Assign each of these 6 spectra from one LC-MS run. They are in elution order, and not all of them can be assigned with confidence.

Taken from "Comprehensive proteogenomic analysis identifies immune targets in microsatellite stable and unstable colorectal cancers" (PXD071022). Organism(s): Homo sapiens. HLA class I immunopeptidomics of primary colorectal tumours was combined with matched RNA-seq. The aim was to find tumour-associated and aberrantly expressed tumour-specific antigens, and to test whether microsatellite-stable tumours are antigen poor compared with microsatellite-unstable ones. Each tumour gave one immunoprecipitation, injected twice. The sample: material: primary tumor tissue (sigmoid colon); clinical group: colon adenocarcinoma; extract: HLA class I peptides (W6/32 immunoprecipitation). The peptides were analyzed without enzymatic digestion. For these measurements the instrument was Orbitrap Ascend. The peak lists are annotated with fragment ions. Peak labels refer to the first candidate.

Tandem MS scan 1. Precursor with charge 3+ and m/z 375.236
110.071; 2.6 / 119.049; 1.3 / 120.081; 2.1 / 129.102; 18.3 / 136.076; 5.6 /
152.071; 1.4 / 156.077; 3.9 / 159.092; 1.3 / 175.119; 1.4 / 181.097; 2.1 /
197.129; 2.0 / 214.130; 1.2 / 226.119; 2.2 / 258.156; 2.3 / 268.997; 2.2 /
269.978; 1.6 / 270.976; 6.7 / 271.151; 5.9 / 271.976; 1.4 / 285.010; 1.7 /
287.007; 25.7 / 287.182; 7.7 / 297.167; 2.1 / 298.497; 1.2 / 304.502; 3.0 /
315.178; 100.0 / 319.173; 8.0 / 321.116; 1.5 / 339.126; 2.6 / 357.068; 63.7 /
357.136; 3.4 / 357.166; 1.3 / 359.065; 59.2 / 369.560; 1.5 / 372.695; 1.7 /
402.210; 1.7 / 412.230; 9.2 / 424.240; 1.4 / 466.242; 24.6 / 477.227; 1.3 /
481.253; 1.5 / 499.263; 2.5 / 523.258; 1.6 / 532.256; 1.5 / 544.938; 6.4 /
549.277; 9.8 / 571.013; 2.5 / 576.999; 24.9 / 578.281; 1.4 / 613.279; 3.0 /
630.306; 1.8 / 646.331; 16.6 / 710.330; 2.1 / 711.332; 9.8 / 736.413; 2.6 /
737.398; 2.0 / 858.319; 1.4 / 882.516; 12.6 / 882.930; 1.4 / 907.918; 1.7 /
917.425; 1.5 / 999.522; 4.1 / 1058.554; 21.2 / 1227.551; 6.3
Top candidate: no reliable match

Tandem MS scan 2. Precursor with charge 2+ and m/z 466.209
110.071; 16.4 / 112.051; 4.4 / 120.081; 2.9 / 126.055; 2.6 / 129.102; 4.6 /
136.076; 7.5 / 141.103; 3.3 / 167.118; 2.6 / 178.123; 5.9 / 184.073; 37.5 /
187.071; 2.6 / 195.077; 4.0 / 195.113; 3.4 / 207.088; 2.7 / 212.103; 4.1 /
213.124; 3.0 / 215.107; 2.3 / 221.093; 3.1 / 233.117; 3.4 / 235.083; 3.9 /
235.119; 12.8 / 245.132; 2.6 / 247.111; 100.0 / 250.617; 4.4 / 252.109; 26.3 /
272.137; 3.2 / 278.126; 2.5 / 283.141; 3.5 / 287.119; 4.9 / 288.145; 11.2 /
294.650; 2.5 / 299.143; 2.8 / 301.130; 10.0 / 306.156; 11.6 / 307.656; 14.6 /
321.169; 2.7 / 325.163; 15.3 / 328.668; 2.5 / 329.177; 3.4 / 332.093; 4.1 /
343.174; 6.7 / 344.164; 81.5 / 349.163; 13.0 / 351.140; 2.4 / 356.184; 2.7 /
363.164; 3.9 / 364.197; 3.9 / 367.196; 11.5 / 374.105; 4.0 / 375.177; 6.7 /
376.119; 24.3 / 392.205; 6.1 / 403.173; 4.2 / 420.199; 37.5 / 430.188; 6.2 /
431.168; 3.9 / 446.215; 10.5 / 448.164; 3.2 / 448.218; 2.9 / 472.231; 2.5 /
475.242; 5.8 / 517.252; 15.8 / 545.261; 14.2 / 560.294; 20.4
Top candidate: no reliable match

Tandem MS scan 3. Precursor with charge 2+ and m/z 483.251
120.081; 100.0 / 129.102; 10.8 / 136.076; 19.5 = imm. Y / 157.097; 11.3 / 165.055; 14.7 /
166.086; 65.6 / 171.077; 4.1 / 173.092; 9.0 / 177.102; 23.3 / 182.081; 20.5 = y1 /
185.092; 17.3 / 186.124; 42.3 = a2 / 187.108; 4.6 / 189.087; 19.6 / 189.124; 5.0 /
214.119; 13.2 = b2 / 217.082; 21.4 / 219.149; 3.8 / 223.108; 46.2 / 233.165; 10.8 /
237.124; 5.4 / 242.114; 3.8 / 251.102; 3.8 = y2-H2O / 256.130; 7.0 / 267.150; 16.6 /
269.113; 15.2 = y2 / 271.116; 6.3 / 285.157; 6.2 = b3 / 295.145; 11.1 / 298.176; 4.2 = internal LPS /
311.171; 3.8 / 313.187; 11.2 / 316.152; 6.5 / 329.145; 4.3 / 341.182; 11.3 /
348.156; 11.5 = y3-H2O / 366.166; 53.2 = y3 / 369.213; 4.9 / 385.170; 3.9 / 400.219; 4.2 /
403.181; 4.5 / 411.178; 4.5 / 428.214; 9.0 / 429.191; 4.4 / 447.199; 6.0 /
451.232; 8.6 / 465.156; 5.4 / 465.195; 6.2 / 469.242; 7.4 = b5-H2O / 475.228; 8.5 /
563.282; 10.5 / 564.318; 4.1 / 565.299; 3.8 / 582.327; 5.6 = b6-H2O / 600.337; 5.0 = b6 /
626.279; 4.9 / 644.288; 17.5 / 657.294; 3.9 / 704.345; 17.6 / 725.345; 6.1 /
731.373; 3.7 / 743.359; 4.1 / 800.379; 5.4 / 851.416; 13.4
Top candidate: NVATTLPSY [good]
Modified residues: none | Order taken from the database: N1-V2, T4-L6
Probably co-isolated: SEVSPSGVGF (2+), giving y1 166.086, b2 217.082, y2 223.108, b3 316.152, b4 403.181, y6 563.282, b7 644.288, b8 743.359, b9 800.379

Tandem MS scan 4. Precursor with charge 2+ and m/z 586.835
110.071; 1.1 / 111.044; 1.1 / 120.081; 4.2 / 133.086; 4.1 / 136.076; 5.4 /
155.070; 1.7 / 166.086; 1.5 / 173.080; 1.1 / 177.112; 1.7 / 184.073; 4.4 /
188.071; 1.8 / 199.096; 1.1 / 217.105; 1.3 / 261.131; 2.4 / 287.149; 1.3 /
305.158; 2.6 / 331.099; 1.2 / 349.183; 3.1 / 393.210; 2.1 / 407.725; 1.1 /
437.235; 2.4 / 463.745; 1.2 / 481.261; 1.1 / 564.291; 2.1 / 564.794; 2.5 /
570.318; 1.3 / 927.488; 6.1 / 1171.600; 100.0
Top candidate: no peptide assigned

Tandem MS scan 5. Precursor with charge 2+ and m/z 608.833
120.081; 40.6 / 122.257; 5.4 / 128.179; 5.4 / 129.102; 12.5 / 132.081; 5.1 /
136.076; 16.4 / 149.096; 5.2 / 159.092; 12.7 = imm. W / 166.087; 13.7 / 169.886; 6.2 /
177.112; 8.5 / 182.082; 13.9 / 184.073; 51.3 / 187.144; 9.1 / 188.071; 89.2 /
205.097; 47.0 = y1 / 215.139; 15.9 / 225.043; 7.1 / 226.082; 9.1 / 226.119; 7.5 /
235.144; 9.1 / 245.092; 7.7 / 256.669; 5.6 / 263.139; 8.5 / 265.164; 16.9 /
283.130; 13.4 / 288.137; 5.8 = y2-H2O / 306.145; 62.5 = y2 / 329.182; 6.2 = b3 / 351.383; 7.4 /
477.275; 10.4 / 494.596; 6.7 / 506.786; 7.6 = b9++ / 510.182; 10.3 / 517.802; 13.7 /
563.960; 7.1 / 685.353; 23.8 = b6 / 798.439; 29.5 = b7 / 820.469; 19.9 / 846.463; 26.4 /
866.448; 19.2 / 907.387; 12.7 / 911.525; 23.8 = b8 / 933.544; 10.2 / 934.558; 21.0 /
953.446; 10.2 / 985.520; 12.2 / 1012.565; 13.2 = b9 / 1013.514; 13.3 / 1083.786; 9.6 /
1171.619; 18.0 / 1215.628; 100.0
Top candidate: AEKVQEIITW [good]
Modified residues: none | Order taken from the database: A1-K3, V4-E6

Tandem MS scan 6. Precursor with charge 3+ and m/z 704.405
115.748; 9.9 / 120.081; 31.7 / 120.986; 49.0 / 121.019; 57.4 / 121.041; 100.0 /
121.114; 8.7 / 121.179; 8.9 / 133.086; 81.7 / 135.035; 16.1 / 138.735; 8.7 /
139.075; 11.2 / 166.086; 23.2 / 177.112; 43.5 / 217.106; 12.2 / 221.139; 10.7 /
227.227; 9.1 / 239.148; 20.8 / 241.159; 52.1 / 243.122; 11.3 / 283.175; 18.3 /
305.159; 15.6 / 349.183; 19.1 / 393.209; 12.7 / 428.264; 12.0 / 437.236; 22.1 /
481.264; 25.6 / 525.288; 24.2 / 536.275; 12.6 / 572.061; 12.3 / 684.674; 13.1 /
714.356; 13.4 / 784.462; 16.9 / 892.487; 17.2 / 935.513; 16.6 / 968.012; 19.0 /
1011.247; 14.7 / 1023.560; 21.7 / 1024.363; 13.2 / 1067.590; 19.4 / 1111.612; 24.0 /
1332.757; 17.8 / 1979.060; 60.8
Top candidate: unassigned